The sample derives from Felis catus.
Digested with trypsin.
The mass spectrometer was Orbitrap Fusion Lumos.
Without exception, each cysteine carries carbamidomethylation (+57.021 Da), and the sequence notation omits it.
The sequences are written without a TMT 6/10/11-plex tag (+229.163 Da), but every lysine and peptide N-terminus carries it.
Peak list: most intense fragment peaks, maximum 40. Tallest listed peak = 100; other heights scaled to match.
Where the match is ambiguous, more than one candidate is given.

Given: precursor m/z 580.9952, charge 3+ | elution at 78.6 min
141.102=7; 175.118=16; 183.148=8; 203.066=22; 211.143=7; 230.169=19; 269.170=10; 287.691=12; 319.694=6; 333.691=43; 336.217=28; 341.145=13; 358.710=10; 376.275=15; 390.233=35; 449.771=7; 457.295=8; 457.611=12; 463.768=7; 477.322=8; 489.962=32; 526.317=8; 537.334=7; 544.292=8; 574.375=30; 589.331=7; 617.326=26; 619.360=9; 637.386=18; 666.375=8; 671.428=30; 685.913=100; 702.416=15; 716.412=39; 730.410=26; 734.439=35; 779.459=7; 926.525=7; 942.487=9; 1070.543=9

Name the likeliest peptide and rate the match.
INCIPDQPPTK, probability 0.99

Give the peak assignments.
230.169: cleaved tag, 287.691: y3^2, 336.217: y4^2, 341.145: internal PDQ, 376.275: y1, 457.295: b2, 477.322: y2, 574.375: y3, 589.331: a3, 617.326: b3, 671.428: y4, 702.416: a4, 730.410: b4, 942.487: b6, 1070.543: b7

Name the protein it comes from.
P-type domain-containing protein (MGAM, A0ABI7Z024), residues 64 to 74.

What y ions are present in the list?
y1, y2, y3 and y4.

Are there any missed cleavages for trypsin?
No, none.

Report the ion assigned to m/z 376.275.
You are looking at y1 at m/z 376.275, which corresponds to the last residue (K), charge 1+.